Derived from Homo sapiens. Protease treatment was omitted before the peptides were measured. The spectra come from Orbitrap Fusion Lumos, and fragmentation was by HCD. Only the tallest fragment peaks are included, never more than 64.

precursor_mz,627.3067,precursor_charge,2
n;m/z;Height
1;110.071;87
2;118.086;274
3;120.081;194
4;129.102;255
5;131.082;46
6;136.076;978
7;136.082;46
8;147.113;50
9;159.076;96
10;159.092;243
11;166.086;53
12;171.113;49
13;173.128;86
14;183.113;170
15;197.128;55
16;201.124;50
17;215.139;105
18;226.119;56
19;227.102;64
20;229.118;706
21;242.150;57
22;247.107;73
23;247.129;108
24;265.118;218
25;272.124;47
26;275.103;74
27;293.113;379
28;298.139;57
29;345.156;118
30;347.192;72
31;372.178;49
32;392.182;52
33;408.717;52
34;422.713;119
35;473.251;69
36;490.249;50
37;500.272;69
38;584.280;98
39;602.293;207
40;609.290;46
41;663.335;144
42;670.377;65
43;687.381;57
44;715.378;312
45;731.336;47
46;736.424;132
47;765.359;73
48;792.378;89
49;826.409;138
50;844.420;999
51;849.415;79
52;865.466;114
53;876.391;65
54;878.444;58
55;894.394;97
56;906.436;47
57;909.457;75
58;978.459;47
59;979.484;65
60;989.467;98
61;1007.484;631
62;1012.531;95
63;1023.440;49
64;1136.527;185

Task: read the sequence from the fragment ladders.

The precursor appears at m/z 627.3067 with charge 2+; its neutral mass is 1252.599 Da.

y series, reading in from the C-terminus, initial value water plus a proton (19.018):
y1 118.086: +99.068 = V
y2 247.129: +129.043 = E
y? 909.457: +662.328 = a gap, left open
MH+ minus the last y ion: 344.15 = a gap, left open

In the b series, reading runs from the N-terminus and begins at a proton (1.007):
b2 159.076: +158.069 = tentatively A + S, or G + T, order unknown
b3 345.156: +186.080 = W
b4 473.251: +128.095 = K
b5 602.293: +129.042 = E
b6 715.378: +113.085 = L/I
b7 844.420: +129.042 = E
b8 1007.484: +163.064 = Y
b9 1136.527: +129.043 = E
Difference between MH+ less water and the last b ion: 99.07 = V

Sequence with mass gaps: [158.069 Da]WKELEYEV. L stands for leucine or isoleucine, which have the same mass.

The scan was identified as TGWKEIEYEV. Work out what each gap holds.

- TG: calculated 158.069, observed 158.069
The peptide's calculated mass is 1252.598 Da.

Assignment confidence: 99%
Matched peaks: 118.086 [y1] | 247.129 [y2] | 909.457 [y7] | 159.076 [b2] | 345.156 [b3] | 473.251 [b4] | 602.293 [b5] | 715.378 [b6] | 844.420 [b7] | 422.713 [b7++] | 1007.484 [b8] | 1136.527 [b9] | 229.118 [y2-H2O] | 392.182 [y3-H2O] | 584.280 [b5-H2O] | 826.409 [b7-H2O] | 989.467 [b8-H2O] | 131.082 [a2] | 687.381 [a6] | 979.484 [a8] | 265.118 [int(EY-CO)] | 275.103 [int(EY-H2O)] | 293.113 [int(EY)] | 372.178 [int(EIE)] | 500.272 [int(KEIE)] | 136.076 [Imm-Y] | 159.092 [Imm-W]